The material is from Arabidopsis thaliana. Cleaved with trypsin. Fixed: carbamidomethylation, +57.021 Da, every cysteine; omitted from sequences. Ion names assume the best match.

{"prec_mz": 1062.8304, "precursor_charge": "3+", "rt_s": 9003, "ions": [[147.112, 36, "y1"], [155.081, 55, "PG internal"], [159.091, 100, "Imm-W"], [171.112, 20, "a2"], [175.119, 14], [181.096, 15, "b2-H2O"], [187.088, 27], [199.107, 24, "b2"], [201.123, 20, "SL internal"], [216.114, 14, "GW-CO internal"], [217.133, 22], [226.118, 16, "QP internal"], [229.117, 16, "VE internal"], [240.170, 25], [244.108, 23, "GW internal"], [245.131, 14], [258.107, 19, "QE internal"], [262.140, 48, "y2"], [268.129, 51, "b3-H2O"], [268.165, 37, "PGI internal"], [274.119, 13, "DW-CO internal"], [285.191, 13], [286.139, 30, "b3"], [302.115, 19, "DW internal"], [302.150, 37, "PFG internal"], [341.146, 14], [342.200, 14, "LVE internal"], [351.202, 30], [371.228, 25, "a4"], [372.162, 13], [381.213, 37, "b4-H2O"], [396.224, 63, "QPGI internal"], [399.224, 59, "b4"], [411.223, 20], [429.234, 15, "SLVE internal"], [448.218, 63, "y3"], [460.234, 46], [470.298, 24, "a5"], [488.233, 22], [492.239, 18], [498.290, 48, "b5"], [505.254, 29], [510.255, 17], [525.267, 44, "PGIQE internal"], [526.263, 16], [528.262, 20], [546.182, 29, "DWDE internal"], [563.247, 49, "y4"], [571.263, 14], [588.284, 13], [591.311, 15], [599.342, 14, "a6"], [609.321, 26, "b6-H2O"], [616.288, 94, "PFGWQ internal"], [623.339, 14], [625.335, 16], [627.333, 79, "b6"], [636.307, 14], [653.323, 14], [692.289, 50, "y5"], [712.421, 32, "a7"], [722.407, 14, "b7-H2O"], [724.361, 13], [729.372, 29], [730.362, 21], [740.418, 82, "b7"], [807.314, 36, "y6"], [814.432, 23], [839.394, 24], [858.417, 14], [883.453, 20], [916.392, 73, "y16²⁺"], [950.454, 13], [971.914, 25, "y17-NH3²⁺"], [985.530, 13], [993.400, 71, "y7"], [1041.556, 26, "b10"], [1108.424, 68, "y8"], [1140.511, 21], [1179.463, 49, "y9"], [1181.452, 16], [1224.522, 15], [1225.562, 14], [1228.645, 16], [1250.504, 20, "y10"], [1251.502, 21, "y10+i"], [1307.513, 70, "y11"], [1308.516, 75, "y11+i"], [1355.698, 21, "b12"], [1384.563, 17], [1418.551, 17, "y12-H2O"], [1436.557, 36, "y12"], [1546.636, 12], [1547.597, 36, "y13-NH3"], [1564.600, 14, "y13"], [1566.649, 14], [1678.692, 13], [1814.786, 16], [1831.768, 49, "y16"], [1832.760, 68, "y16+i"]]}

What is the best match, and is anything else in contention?
PTSLVELPFGWQPGIQEGAADWDEDWDK
Est. probability: 0.99

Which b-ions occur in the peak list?
b2, b3, b4, b5, b6, b7, b10 and b12.